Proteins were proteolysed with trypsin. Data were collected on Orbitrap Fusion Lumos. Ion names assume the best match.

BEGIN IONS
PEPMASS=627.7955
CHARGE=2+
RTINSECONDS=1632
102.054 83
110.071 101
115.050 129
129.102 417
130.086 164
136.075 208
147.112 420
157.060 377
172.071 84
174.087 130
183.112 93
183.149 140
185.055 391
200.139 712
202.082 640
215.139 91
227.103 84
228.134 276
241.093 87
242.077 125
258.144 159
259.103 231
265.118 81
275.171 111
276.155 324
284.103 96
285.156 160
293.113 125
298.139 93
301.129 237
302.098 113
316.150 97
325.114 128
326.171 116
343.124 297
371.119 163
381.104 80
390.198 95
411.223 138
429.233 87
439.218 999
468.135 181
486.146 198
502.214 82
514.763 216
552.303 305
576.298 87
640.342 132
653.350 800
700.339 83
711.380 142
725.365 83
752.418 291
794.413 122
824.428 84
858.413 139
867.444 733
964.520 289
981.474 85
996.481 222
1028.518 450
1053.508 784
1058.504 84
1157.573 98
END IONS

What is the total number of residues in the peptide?
Its length is 11 residues.

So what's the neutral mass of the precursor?
First m/z − 1.00728, then × 2: 1253.576 Da.

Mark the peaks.
y1 +K	147.112
y2 +E	276.155
y3 +Y	439.218
y4 +I	552.303
y5 +T	653.350
y6 +V	752.418
y7 +D	867.444
y8 +E	996.481
y9 +G	1053.508
b2 +SN	202.082
b3 +G	259.103
y1-H2O	129.102
y1-NH3	130.086
y2-H2O	258.144
b2-NH3	185.055
b3-H2O	241.093
b3-NH3	242.077
b4-NH3	371.119
b5-NH3	486.146
a2	174.087
internal NG	172.071
internal TI	215.139
internal YE-CO	265.118
internal YE	293.113
internal DVT-H2O	298.139
internal GED	302.098
internal DVT	316.150
internal DVTI	429.233
immonium E	102.054
immonium Y	136.075

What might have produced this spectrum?
SNGEDVTIYEK - 0.99
Probable second peptide in the scan: NIGIM(+15.99)AHIDAGK/2 at m/z 628.32, with b2 228.134, y3 275.171, b3 285.156, y4 390.198, y6 640.342, y7 711.380, y8 858.413, b9 981.474, y10 1028.518